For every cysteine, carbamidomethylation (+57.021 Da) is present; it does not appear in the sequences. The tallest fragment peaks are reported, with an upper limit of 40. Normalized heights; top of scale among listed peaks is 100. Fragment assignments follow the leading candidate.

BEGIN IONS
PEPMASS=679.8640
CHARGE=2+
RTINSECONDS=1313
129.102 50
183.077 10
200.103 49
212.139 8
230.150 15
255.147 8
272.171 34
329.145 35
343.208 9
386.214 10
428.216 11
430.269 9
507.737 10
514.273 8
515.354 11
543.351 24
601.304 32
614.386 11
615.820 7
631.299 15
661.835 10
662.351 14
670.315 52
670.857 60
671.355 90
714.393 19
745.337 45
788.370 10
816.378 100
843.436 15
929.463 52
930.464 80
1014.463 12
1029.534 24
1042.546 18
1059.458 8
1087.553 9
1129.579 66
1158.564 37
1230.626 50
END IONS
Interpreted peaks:
m/z 272.171: y2
m/z 343.208: y3
m/z 631.299: y5
m/z 745.337: y6
m/z 816.378: y7
m/z 929.463: y8
m/z 1042.546: y9
m/z 1129.579: y10
m/z 1230.626: y11
m/z 615.820: y11++
m/z 230.150: b2
m/z 430.269: b4
m/z 543.351: b5
m/z 614.386: b6
m/z 1087.553: b10
m/z 255.147: y2-NH3
m/z 212.139: b2-H2O
m/z 515.354: a5
m/z 670.857: prec-H2O++
m/z 671.355: prec-NH3++
m/z 200.103: int QA
Top hit: KTSLLANCQAPR
Probability correct: 99%
Mods: only the fixed ones | Molecular formula: C56H99N19O18S | Calculated mass: 1357.7136 Da | Precursor mass error: -0.1 ppm | Explained intensity: 61% | Bond coverage: 9 of 11 | Neutral mass: 1357.713 Da

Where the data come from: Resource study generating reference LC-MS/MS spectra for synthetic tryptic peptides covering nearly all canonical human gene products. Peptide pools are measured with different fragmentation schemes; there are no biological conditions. The sample: run type: standard. How were the ions fragmented? By HCD. The peptides are synthetic standards.